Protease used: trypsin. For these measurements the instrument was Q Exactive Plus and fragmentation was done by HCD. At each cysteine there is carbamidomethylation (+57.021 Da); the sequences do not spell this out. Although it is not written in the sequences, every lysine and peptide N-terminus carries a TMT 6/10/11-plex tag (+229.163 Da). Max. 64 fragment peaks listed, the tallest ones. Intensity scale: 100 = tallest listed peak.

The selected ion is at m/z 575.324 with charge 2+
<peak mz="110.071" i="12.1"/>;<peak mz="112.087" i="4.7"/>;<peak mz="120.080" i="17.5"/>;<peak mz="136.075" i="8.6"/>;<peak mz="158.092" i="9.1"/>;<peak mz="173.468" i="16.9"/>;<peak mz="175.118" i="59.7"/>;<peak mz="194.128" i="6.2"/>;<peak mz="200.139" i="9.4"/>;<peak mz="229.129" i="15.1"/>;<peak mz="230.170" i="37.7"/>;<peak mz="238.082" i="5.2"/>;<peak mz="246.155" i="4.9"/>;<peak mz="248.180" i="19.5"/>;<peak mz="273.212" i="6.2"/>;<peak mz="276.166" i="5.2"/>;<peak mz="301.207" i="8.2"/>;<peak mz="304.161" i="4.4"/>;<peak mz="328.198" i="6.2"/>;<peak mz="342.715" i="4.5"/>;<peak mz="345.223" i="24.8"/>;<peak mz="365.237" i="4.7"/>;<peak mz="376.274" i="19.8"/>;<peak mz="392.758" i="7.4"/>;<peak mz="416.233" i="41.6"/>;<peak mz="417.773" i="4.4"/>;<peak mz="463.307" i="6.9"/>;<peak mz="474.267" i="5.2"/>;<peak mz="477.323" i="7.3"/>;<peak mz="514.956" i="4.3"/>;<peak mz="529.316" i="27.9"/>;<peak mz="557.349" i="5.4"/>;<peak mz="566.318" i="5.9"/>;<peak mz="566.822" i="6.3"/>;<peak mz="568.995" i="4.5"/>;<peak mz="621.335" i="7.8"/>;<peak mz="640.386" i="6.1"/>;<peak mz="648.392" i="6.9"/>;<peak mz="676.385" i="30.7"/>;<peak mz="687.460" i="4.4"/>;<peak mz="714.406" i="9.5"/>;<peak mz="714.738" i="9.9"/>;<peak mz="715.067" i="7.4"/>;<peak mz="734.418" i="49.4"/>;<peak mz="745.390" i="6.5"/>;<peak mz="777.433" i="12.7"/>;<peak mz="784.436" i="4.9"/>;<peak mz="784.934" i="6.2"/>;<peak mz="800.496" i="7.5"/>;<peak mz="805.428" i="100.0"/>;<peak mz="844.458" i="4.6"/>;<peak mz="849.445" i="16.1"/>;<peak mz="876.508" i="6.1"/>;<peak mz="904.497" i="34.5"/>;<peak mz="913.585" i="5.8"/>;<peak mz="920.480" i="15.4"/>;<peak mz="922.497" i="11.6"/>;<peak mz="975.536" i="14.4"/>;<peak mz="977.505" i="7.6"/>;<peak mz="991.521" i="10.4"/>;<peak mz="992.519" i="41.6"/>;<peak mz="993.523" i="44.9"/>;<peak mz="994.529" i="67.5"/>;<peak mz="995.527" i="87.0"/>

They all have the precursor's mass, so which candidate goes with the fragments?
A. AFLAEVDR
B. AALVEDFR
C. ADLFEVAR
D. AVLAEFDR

Option C. Ion types: b and y; matched: 4 for A, 4 for B, 14 for C and 4 for D.

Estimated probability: 99%
Assigned peaks: b5 (805.428) | y1 (175.118) | y6 (734.418) | b2 (416.233) | tag ion (230.170) | b6 (904.497) | b4 (676.385) | b3 (529.316) | y3 (345.223) | imm F (120.080) | y7 (849.445) | y2-NH3 (229.129) | b7 (975.536) | a5 (777.433) | y1-NH3 (158.092) | b1 (301.207) | y5 (621.335) | a4 (648.392) | precursor-H2O(2+) iso1 (566.822) | a1 (273.212) | y3-NH3 (328.198) | precursor-H2O(2+) (566.318) | y4 (474.267) | y2 (246.155) | imm R-NH3 (112.087)